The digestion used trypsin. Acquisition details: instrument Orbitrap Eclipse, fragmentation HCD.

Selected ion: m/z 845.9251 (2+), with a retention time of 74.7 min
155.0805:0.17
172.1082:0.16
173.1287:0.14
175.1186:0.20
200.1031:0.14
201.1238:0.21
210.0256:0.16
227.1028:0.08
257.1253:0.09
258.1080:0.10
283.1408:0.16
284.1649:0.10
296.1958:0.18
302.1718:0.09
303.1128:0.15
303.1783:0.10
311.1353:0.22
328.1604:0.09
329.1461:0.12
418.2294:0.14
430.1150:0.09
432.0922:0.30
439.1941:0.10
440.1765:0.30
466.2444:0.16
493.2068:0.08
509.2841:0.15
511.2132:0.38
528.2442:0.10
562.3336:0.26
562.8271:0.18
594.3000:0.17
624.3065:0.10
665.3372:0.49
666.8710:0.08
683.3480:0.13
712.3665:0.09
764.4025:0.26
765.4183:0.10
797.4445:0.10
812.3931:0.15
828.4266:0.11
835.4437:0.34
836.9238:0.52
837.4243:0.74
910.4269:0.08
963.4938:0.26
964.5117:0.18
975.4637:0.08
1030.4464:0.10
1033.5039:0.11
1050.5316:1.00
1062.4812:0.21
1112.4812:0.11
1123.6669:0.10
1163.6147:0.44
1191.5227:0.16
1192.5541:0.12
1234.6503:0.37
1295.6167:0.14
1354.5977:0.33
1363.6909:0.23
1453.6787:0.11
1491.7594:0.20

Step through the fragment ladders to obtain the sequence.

The 2+ precursor ion, m/z 845.9251, has neutral mass 1689.836 Da.

y fragments, read from the C-terminus, starting with one water and one proton (19.018):
y1 175.1186: +156.1008 = R
y2 303.1783: +128.0597 = Q
y3 466.2444: +163.0661 = Y
y4 594.3000: +128.0556 = Q
y5 665.3372: +71.0372 = A
y6 764.4025: +99.0653 = V
y7 835.4437: +71.0412 = A
y8 963.4938: +128.0501 = Q
y9 1050.5316: +87.0378 = S
y10 1163.6147: +113.0831 = L/I
y11 1234.6503: +71.0356 = A
y12 1363.6909: +129.0406 = E
y(n) 1491.7594: +128.0685 = tentatively Q, or A + G, order unknown
From the end of the y ladder to the whole peptide (MH+): 199.08 = tentatively A + Q, order unknown

Series: b; read from: N-terminus; start: a proton (1.007):
b2 200.1031: +199.0958 = tentatively A + Q, order unknown
b3 257.1253: +57.0222 = G
b4 328.1604: +71.0351 = A
b6 528.2442: +200.0838 = tentatively A + E, order unknown

Together the steps give <gap 199.0958>GAEALSQAVAQYQR, with each open stretch written as its mass. Leu and Ile weigh the same, so both are written L.

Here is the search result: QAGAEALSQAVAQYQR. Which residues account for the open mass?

- QA: calculated 199.096, observed 199.0958
The peptide's calculated mass is 1689.843 Da.

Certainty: 0.99
Peak identities: a2 = 172.1082, internal LS-CO = 173.1287, y1 = 175.1186, b2 = 200.1031, internal LS = 201.1238, b3 = 257.1253, internal GAE = 258.1080, y2 = 303.1783, b4-NH3 = 311.1353, b4 = 328.1604, internal AGAE = 329.1461, b5-H2O = 439.1941, b5-NH3 = 440.1765, y3 = 466.2444, b6-NH3 = 511.2132, b6 = 528.2442, y4 = 594.3000, b7-NH3 = 624.3065, y5 = 665.3372, y6 = 764.4025, y7 = 835.4437, prec-H2O(2+) = 836.9238, prec-NH3(2+) = 837.4243, b10-NH3 = 910.4269, y8 = 963.4938, y9-NH3 = 1033.5039, y9 = 1050.5316, y10 = 1163.6147, y11 = 1234.6503, y12 = 1363.6909, y14 = 1491.7594